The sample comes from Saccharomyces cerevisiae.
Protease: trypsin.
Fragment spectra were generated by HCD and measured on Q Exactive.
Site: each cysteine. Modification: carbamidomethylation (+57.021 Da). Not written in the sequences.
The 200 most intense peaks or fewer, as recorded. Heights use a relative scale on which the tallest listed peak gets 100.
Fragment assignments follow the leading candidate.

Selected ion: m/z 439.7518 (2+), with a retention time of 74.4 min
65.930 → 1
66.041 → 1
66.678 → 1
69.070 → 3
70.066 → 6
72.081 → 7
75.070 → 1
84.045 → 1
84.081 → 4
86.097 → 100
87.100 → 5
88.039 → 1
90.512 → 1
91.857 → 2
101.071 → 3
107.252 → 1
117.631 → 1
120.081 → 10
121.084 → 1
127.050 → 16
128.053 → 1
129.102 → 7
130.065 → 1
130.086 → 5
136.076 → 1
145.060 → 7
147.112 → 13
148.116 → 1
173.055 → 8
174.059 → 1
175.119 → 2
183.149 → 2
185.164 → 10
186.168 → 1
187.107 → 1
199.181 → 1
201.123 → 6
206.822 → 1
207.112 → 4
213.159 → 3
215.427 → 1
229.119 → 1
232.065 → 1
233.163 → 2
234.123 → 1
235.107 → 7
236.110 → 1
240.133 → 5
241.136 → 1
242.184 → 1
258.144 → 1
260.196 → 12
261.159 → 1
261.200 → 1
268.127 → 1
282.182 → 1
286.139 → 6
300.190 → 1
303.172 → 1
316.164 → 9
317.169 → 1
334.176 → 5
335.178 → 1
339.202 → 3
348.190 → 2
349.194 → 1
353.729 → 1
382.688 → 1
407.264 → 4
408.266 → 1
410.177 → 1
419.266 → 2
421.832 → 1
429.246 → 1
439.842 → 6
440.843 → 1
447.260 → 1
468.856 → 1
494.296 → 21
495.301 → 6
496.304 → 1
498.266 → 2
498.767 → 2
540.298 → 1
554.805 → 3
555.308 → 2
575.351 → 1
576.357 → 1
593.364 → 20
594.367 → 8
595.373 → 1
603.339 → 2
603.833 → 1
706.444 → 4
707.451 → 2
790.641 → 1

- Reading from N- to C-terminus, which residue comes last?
  K, that is, lysine.

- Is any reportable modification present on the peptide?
  None.

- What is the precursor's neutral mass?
  877.489 Da, the result of (m/z minus 1.00728) times 2.

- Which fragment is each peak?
  147.11 is y1 +K, 260.20 is y2 +L, 407.26 is y3 +F, 494.30 is y4 +S, 593.36 is y5 +V, 706.44 is y6 +I, 353.73 is y6(2+), 173.06 is b2 +GD, 286.14 is b3 +I, 129.10 is y1-H2O, 130.09 is y1-NH3, 242.18 is y2-H2O, 575.35 is y5-H2O, 268.13 is b3-H2O, 145.06 is a2, 258.14 is a3, 185.16 is internal IV-CO, 187.11 is internal VS, 201.12 is internal DI-CO, 207.11 is internal SF-CO, 213.16 is internal IV, 229.12 is internal DI, 233.16 is internal FL-CO, 235.11 is internal SF, 261.16 is internal FL, 282.18 is internal IVS-H2O, 300.19 is internal IVS, 316.16 is internal VSF-H2O, 334.18 is internal VSF, 348.19 is internal SFL, 447.26 is internal IVSF, 72.08 is immonium V, 84.08 is immonium K-NH3, 86.10 is immonium L/I, 88.04 is immonium D, 120.08 is immonium F, 87.10 is immonium L/I+i, 121.08 is immonium F+i, 148.12 is y1+i, 174.06 is b2+i, 186.17 is internal IV-CO+i, 236.11 is internal SF+i, 261.20 is y2+i, 317.17 is internal VSF-H2O+i, 335.18 is internal VSF+i, 349.19 is internal SFL+i, 408.27 is y3+i, 495.30 is y4+i, 496.30 is y4+2i, 576.36 is y5-H2O+i, 594.37 is y5+i, 595.37 is y5+2i, 707.45 is y6+i

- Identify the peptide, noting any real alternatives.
  GDIVSFLK (0.99)

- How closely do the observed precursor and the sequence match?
  Theory gives m/z 439.7527; the error is then -2.1 ppm.

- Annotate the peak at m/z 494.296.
  m/z 494.296 = y4; the last 4 residues (SFLK), charge 1+.

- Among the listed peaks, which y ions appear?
  y1, y2, y3, y4, y5 and y6.

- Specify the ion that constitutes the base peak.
  The ion observed at m/z 86.097 is immonium L/I. It represents the immonium ion of leucine or isoleucine.